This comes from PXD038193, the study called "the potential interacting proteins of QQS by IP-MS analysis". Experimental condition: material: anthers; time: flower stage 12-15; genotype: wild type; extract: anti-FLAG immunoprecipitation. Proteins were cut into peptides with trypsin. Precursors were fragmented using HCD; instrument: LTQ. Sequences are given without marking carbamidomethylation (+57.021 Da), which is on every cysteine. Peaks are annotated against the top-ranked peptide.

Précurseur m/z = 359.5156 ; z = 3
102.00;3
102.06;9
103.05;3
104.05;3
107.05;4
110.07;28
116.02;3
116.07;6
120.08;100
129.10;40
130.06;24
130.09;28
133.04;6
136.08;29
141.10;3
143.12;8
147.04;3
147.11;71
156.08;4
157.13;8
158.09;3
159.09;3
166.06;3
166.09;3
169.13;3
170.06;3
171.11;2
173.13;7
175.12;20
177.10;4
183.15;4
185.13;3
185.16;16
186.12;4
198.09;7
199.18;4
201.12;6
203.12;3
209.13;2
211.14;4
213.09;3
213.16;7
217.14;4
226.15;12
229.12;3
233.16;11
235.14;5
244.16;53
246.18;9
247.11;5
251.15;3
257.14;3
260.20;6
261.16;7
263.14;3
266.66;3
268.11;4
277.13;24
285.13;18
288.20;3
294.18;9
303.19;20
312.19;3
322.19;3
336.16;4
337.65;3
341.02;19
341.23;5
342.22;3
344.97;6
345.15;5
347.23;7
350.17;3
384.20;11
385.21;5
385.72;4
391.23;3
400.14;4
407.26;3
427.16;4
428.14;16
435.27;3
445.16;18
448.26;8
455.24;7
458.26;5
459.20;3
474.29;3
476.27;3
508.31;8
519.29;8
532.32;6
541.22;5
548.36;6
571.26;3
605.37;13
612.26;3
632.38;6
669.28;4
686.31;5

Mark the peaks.
147.11 -> y1 +K; 244.16 -> y2 +P; 391.23 -> y3 +F; 448.26 -> y4 +G; 519.29 -> y5 +A; 632.38 -> y6 +L; 445.16 -> b3 +CFH; 686.31 -> b6 +LAG; 129.10 -> y1-H2O; 130.09 -> y1-NH3; 226.15 -> y2-H2O; 427.16 -> b3-H2O; 133.04 -> a1; 322.19 -> internal HLA; 110.07 -> imm(H); 120.08 -> imm(F)

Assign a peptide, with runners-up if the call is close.
CFHLAGFPK (firm)

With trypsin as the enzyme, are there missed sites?
None were missed.

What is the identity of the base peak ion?
m/z 120.08 is labelled imm(F), which refers to the immonium ion of phenylalanine.

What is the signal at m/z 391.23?
m/z 391.23 corresponds to y3, i.e. the last 3 residues (FPK), charge 1+.